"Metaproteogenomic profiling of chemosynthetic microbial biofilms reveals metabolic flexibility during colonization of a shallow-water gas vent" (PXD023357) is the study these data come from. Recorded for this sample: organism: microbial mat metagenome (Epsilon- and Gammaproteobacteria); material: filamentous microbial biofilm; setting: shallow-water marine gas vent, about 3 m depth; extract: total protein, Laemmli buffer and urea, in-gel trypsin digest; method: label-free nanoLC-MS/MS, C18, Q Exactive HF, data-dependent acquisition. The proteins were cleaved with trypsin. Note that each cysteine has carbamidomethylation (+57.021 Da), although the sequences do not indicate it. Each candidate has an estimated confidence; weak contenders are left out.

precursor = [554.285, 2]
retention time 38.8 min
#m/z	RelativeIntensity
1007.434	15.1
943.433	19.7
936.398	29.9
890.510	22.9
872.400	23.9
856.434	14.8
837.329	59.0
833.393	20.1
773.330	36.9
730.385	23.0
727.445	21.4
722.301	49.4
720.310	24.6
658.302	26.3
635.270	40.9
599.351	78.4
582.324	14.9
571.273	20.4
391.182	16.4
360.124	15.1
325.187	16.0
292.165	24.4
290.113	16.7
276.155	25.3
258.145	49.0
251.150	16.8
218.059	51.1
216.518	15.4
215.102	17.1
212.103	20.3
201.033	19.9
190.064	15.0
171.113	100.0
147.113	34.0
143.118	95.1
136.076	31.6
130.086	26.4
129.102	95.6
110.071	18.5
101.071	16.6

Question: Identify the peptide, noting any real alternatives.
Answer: GCYKPNIQK (confidence 0.99)

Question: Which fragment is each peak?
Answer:
129.102 y1-H2O
599.351 y5
218.059 b2
258.145 y2-NH3
147.113 y1
136.076 immonium Y
130.086 y1-NH3
720.310 b6
890.510 y7
727.445 y6
833.393 b7
101.071 immonium Q
325.187 int PNI
190.064 a2
582.324 y5-NH3

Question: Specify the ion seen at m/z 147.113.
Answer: The ion at m/z 147.113 is y1, corresponding to the last residue (K), charge 1+.

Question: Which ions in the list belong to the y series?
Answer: y1, y5, y6 and y7.